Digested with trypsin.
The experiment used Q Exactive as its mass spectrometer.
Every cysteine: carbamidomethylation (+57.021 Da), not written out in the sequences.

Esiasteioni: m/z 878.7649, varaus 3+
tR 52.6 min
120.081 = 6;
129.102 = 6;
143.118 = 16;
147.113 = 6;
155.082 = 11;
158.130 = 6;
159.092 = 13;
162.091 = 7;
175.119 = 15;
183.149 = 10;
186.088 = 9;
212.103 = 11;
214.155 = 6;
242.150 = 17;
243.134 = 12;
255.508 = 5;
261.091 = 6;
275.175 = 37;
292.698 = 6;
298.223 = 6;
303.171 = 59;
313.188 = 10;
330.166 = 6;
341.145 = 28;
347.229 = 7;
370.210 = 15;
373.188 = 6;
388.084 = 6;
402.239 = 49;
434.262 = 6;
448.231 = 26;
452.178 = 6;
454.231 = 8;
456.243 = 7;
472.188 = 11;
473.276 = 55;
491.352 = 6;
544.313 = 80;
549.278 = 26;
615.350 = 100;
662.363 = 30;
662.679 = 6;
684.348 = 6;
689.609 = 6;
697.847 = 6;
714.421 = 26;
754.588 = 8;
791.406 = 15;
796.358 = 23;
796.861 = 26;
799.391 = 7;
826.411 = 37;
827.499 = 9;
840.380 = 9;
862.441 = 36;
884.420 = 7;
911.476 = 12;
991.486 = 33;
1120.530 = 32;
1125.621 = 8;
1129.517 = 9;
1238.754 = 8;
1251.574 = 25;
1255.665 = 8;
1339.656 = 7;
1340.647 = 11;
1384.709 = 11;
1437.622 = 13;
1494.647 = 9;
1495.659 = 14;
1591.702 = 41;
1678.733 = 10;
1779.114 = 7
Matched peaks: y1 at 175.119; y3 at 448.231; y4 at 549.278; y5 at 662.363; y6 at 791.406; y7 at 862.441; y8 at 991.486; y9 at 1120.530; y10 at 1251.574; y12 at 1437.622; y13 at 1494.647; y14 at 1591.702; y14^2+ at 796.358; y15 at 1678.733; b2 at 303.171; b3 at 402.239; b4 at 473.276; b5 at 544.313; b6 at 615.350; b7 at 714.421; b8 at 827.499; a2 at 275.175; internal PG at 155.082; internal PGG at 212.103; internal VAA at 242.150; internal IE at 243.134; internal EM at 261.091; internal VAAA at 313.188; internal IES at 330.166; internal PGGE at 341.145; internal PGGEM at 472.188; immonium W at 159.092; y14^2+ isotope at 796.861; y13 isotope at 1495.659
Best hit: (+26)-LYVAAAVIESPGGEMEEAELTSWR 90%
Calculated monoisotopic mass: 2633.2683 Da
Mass error: +1.7 ppm
Matched intensity: 74%
Cleavages seen: 20 of 23
Order not shown by the fragments: L1-Y2, G13-E14, S22-W23